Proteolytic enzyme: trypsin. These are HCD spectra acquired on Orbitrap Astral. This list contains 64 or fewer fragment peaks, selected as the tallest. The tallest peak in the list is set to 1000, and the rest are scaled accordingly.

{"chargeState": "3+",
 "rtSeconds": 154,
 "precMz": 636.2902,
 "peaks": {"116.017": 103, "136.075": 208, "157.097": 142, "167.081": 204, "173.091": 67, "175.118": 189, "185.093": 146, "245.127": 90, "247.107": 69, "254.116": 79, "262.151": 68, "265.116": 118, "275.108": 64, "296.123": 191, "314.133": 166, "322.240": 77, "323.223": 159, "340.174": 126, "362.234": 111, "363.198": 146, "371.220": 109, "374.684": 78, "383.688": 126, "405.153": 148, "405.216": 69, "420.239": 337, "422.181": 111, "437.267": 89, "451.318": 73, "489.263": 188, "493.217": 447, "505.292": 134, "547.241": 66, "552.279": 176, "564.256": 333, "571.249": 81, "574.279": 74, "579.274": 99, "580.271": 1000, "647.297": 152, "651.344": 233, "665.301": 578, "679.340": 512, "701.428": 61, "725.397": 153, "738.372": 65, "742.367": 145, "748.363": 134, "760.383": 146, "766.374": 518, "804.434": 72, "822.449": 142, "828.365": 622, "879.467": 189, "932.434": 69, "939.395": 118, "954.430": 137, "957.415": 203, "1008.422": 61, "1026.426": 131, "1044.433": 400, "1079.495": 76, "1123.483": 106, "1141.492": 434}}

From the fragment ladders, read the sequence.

For the precursor at m/z 636.2902 in charge state 3+, the neutral mass is 1905.849 Da.

y ladder from the C-terminus, baseline water + proton = 19.018:
y1 175.118: +156.100 = R
y2 262.151: +87.033 = S
y3 422.181: +160.030 = C(+57.02)
y4 493.217: +71.036 = A
y5 564.256: +71.039 = A
y6 665.301: +101.045 = T
y7 828.365: +163.064 = Y
y8 957.415: +129.050 = E
y9 1044.433: +87.018 = S
y10 1141.492: +97.059 = P
The gap from the last y ion to the whole peptide (MH+) is 765.36, which corresponds to a gap (residues unknown)

Starting from a proton (1.007), the b series reads from the N-terminus:
b1 420.239: +419.232 = D with the terminal +304.21
b2 580.271: +160.032 = C(+57.02)
b3 679.340: +99.069 = V
b4 766.374: +87.034 = S
b? 1079.495: +313.121 = a gap (residues unknown)

Record: peptide (tmtpro)-DC(cam)VSPSEYTAAC(cam)SR, matched; mass 1905.852 Da, calculated.

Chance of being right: 99%
Fragment matches: 136.075 [immonium Y] | 157.097 [internal SP-CO] | 167.081 [internal SP-H2O] | 173.091 [internal TA] | 175.118 [y1] | 185.093 [internal SP] | 245.127 [y2-NH3] | 247.107 [internal YT-H2O] | 262.151 [y2] | 265.116 [internal YT] | 296.123 [internal PSE-H2O] | 314.133 [internal PSE] | 405.153 [y3-NH3] | 420.239 [b1] | 422.181 [y3] | 493.217 [y4] | 552.279 [a2] | 564.256 [y5] | 571.249 [y10²⁺] | 580.271 [b2] | 647.297 [y6-H2O] | 651.344 [a3] | 665.301 [y6] | 679.340 [b3] | 738.372 [a4] | 748.363 [b4-H2O] | 766.374 [b4] | 828.365 [y7] | 932.434 [b6-H2O] | 939.395 [y8-H2O] | 957.415 [y8] | 1026.426 [y9-H2O] | 1044.433 [y9] | 1079.495 [b7] | 1123.483 [y10-H2O] | 1141.492 [y10]